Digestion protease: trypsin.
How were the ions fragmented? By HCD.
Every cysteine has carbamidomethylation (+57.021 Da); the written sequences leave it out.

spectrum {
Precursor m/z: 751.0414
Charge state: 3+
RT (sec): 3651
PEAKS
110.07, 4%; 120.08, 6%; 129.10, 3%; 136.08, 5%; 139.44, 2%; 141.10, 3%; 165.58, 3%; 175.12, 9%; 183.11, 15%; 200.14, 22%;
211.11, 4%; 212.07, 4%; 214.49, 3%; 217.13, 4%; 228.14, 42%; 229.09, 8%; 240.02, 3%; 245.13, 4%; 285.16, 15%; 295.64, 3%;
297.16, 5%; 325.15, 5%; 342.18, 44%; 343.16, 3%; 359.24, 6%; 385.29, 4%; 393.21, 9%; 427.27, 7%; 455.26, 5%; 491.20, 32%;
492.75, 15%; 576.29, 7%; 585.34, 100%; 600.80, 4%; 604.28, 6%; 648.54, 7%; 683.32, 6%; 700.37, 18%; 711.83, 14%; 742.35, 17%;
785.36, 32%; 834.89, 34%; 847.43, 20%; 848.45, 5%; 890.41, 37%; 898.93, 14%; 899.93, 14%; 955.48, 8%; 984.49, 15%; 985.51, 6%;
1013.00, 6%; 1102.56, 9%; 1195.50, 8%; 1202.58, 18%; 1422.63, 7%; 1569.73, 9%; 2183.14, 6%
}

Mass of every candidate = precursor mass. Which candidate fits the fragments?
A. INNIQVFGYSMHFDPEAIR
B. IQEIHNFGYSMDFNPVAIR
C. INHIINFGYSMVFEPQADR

A, INNIQVFGYSMHFDPEAIR. Match counts for b and y ions: 19 for A, 2 for B and 3 for C.

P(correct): 0.99
Fragment matches:
mz,ion
585.34,y5
342.18,b3
228.14,b2
890.41,y15-17^2
834.89,y14^2
785.36,y13^2
200.14,a2
847.43,y7
700.37,y6
1202.58,y10
984.49,y8
492.75,y8^2
898.93,y15^2
711.83,y12^2
1569.73,y13
175.12,y1
955.48,y16^2
229.09,internal-NN
1422.63,y12
427.27,a4
359.24,y3
120.08,F immonium
683.32,y11^2
455.26,b4
136.08,Y immonium
325.15,b3-17
211.11,b2-17
110.07,H immonium